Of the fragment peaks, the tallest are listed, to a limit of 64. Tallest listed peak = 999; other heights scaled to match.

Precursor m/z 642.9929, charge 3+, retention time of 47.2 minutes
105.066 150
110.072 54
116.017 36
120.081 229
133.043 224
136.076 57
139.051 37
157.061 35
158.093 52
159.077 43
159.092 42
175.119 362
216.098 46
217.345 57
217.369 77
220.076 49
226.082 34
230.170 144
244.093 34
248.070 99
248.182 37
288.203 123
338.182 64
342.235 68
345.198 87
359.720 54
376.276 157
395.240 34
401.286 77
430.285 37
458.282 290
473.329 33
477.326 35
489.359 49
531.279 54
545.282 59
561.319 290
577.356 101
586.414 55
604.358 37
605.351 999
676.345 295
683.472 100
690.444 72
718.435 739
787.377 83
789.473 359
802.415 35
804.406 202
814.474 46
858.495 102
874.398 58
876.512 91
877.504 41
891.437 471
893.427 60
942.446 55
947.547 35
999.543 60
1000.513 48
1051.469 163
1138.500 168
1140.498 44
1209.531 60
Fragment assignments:
ion	m/z
Imm-F	120.081
Imm-C(cam)	133.043
y1-NH3	158.093
int AS	159.077
y1	175.119
int SQ	216.098
int SC(+57.02)-CO	220.076
cleaved tag	230.170
int QD	244.093
int SC(+57.02)	248.070
y2	288.203
b1	345.198
y3	401.286
a2	430.285
b2	458.282
y4	561.319
a3	577.356
b3	605.351
y5	676.345
a4	690.444
b4	718.435
y6-NH3	787.377
b5	789.473
y6	804.406
b6-H2O	858.495
b6	876.512
y7	891.437
y8	1051.469
y9	1138.500
y10	1209.531
Putative peptide: (+229.16)-DLFLASC(+57.02)SQDC(+57.02)LIR, 0.99
Modified residues: a TMT 6/10/11-plex tag on the N-terminus, carbamidomethylation on C7 and carbamidomethylation on C11
Precursor mass error: +1.4 ppm
Intensity explained: 76%
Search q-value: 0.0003
Source protein: Elongator complex protein 2 (Elp2, Q496Z0)
Taxon: Rattus norvegicus

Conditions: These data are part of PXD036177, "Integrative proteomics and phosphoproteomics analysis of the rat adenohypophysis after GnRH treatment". The origin of the sample is Rattus norvegicus. Sample details: material: adenohypophysis; multiplexed conditions: negative control and GnRH (gonadorelin) treated. The protease used was trypsin. Fragment spectra were generated by HCD and measured on Q Exactive HF.